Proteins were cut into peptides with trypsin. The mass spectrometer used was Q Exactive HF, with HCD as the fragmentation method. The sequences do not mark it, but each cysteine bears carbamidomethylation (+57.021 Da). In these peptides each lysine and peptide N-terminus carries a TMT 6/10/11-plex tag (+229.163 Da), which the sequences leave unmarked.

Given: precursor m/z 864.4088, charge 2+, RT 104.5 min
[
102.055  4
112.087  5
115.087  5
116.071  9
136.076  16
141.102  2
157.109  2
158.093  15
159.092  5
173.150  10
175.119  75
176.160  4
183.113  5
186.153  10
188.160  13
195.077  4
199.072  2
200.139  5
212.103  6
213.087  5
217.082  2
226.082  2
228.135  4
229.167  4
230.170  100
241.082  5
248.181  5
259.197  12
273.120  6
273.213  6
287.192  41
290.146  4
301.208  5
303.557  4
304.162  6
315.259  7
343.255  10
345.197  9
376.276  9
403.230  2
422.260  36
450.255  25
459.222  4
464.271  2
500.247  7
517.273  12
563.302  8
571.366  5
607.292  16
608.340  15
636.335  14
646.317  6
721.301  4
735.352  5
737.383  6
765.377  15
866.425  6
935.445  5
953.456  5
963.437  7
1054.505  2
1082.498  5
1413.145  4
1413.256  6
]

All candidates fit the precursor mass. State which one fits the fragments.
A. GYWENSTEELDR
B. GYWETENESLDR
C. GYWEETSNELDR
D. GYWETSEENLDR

Final answer: D, GYWETSEENLDR. Matching the b and y ions to the spectrum gives 9 for A, 10 for B, 11 for C and 13 for D.

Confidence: 99%
Fragment ions: imm(E) at 102.06 | imm(R-NH3) at 112.09 | imm(Y) at 136.08 | y1-H2O at 157.11 | y1-NH3 at 158.09 | imm(W) at 159.09 | y1 at 175.12 | int SE-H2O at 199.07 | int NL-CO at 200.14 | int SE at 217.08 | int NL at 228.14 | cleaved tag at 230.17 | a1 at 259.20 | y2-NH3 at 273.12 | b1 at 287.19 | y2 at 290.15 | y3 at 403.23 | a2 at 422.26 | b2 at 450.26 | y4-NH3 at 500.25 | y4 at 517.27 | a3 at 608.34 | b3 at 636.34 | y5 at 646.32 | a4 at 737.38 | b4 at 765.38 | b5 at 866.43 | b6-H2O at 935.45 | b6 at 953.46 | y8 at 963.44 | a7 at 1054.51 | b7 at 1082.50